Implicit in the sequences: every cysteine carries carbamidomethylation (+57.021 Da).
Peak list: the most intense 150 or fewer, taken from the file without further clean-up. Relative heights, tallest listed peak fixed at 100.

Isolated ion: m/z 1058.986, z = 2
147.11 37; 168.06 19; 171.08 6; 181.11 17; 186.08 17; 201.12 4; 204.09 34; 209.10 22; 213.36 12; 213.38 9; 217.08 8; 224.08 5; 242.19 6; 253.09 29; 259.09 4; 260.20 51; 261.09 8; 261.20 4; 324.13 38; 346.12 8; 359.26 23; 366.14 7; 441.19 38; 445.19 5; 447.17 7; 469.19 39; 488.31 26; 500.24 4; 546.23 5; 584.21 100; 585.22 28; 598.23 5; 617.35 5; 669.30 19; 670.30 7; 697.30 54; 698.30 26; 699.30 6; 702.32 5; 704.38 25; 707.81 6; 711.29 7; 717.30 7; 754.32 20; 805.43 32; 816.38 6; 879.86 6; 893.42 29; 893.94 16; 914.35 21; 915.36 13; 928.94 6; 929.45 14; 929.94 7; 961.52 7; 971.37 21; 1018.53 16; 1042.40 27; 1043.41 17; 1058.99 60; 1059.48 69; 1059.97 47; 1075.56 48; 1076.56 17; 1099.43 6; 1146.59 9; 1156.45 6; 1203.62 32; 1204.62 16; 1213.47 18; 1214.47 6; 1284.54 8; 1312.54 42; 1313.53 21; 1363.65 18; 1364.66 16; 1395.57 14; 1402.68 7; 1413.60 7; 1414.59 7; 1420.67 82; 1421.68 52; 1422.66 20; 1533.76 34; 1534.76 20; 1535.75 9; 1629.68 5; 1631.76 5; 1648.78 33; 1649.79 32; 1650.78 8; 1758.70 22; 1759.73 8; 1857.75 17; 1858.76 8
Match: STSEAMEDFTGGVTETVDLK - tentative, 55%
Assigned peaks:
m/z 147.11: y1
m/z 171.08: b2-H2O
m/z 242.19: y2-H2O
m/z 260.20: y2
m/z 261.20: y2 13C
m/z 445.19: int(ETVD)
m/z 704.38: y6
m/z 805.43: y7
m/z 961.52: y9
m/z 1018.53: y10
m/z 1058.99: prec^2
m/z 1099.43: b10
m/z 1156.45: b11
m/z 1213.47: b12
m/z 1214.47: b12 13C
m/z 1284.54: a13
m/z 1312.54: b13
m/z 1313.53: b13 13C
m/z 1395.57: b14-H2O
m/z 1413.60: b14
m/z 1414.59: b14 13C
m/z 1857.75: b18
m/z 1858.76: b18 13C

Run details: The sample was obtained from Dreissena polymorpha. Protein cleavage by trypsin. Acquisition was done on Q Exactive HF.